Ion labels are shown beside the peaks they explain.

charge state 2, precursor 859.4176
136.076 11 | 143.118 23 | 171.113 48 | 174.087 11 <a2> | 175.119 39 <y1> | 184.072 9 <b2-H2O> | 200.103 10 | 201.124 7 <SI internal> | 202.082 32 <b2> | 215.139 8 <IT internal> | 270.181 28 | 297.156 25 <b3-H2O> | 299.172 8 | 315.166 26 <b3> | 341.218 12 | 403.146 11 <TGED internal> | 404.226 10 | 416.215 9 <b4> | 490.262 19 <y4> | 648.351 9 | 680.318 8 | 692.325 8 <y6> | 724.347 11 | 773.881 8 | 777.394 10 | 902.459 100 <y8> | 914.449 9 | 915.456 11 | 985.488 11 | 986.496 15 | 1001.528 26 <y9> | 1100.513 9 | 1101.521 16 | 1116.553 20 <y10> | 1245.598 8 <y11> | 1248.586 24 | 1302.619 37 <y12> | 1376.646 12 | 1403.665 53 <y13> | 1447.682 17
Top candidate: NSITGEDVPLSDTVDR (confidence 0.99)
Mods: none
Molecular formula: C70H116N20O30
Theoretical neutral mass: 1716.8166 Da
Error: +2.3 ppm
Share of listed intensity explained: 58%
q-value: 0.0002
Precursor neutral mass: 1716.821 Da
Order not shown by the fragments: N1-S2, P9-L10, S11-D12, T13-D15

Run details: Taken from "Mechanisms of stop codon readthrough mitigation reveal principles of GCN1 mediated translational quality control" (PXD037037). Species listed for the study: Caenorhabditis elegans and Homo sapiens. Proteolytic enzyme: trypsin. Recorded with HCD fragmentation (instrument: Q Exactive HF).